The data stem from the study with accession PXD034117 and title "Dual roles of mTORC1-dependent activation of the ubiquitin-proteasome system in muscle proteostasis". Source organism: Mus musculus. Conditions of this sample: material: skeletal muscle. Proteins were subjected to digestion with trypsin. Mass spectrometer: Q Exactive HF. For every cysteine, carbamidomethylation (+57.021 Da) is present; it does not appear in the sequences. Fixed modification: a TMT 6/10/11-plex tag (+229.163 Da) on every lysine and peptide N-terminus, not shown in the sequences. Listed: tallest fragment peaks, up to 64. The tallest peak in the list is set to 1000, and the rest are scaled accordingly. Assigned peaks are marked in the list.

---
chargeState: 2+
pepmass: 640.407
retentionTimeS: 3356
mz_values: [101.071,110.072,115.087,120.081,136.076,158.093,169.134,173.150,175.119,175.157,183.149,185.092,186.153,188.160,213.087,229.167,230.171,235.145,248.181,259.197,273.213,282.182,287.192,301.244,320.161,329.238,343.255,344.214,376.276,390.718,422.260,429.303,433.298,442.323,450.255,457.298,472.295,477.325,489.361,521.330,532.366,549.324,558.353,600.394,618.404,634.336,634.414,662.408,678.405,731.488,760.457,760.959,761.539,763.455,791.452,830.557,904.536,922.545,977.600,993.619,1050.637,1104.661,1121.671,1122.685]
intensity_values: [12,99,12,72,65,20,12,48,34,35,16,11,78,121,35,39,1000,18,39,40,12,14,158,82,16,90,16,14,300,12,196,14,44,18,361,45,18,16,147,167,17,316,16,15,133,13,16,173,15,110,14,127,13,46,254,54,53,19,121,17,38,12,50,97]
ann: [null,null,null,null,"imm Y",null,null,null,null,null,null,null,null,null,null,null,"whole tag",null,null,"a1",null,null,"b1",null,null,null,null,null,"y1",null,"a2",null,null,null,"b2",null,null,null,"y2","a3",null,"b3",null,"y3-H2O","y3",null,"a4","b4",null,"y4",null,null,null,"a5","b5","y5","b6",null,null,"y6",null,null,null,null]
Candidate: GYVIELK
Match confidence: firm, 99%
Chemical formula: C55[13C]8H104N10[15N]2O15; Theoretical neutral mass: 1278.7953 Da; Explained intensity: 69%; Bond coverage: 6 of 6; Species: Mus musculus; Neutral mass: 1278.799 Da